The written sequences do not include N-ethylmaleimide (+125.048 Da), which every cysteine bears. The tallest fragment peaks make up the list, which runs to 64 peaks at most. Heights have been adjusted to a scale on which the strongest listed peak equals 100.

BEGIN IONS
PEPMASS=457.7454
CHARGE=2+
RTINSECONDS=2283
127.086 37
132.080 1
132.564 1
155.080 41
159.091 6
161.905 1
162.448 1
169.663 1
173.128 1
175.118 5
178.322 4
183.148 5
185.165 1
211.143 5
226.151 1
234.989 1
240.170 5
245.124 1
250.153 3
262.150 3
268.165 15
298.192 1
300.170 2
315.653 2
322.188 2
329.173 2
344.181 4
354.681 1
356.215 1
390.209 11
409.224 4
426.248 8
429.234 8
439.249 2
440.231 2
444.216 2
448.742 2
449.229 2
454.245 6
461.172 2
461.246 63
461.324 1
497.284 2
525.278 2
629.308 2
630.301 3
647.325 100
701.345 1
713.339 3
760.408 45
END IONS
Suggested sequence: GPLWAQSR - secure, 99%
Modifications: none; Precursor error: -0.8 ppm; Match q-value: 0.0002; Stretches of unproven order: none
Marked peaks: 647.325 is y5+, 461.246 is y4+, 760.408 is y6+, 155.080 is b2+, 127.086 is a2+, 268.165 is b3+, 390.209 is y3+, 429.234 is y7++, 426.248 is a4+, 454.245 is b4+, 159.091 is immonium W, 183.148 is int. PL-CO, 211.143 is int. PL, 240.170 is a3+, 175.118 is y1+, 262.150 is y2+, 630.301 is y5-NH3+, 250.153 is b3-H2O+, 448.742 is precursor-H2O++, 444.216 is y4-NH3+, 300.170 is int. LW, 629.308 is y5-H2O+, 315.653 is y5-NH3++, 449.229 is precursor-NH3++, 525.278 is b5+, 497.284 is a5+, 245.124 is y2-NH3+

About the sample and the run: Species in the dataset: Yarrowia lipolytica and Rhodotorula toruloides. Conditions of this sample: strain: IFO0880; material: cells; method: label-free data-dependent acquisition, Orbitrap Fusion Lumos. enzyme=trypsin. The fragments were produced by HCD.